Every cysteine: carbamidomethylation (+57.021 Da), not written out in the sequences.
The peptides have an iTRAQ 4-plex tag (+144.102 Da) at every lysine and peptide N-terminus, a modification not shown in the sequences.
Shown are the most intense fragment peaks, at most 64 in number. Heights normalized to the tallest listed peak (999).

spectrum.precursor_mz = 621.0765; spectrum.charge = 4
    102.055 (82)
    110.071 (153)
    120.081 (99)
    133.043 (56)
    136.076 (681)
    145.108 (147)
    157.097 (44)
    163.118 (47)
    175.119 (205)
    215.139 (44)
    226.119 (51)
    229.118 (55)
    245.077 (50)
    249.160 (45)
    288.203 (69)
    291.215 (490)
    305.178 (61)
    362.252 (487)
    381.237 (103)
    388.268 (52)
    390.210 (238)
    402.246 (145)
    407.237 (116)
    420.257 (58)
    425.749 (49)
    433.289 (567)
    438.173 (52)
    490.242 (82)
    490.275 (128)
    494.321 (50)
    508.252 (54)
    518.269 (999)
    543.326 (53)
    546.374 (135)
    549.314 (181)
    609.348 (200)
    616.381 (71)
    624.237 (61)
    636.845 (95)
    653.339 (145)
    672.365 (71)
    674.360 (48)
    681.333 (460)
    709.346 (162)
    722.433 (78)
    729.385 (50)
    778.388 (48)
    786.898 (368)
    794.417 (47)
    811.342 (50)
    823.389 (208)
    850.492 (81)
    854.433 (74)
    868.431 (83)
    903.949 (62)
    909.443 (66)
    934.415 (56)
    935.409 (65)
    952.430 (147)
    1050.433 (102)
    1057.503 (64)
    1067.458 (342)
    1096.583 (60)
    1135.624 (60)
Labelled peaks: 291.215 -> y1 +K, 362.252 -> y2 +A, 433.289 -> y3 +A, 546.374 -> y4 +I, 381.237 -> b2 +VH, 494.321 -> b3 +L, 609.348 -> b4 +D, 305.178 -> b4++, 722.433 -> b5 +I, 850.492 -> b6 +Q, 425.749 -> b6++, 1135.624 -> b9 +VGE, 636.845 -> b10++ +H, 672.365 -> b11++ +A, 729.385 -> b12++ +N, 786.898 -> b13++ +D, 868.431 -> b14++ +Y, 903.949 -> b15++ +A, 778.388 -> b13-NH3++, 157.097 -> VG internal, 229.118 -> LD internal, 438.173 -> HAND internal, 102.055 -> imm E, 110.071 -> imm H, 136.076 -> imm Y, 145.108 -> intact tag
Potential peptides:
1. VHLDIQVGEHANDYAEIAAK (very high)
Mods: only the fixed ones
Precursor error: -5.4 ppm
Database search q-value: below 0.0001
Protein's organism: Mus musculus
Precursor neutral mass: 2480.277 Da

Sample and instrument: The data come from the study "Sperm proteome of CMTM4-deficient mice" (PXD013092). The origin of the sample is Mus musculus. The peptides come from proteins digested with trypsin. For these measurements the instrument was Q Exactive.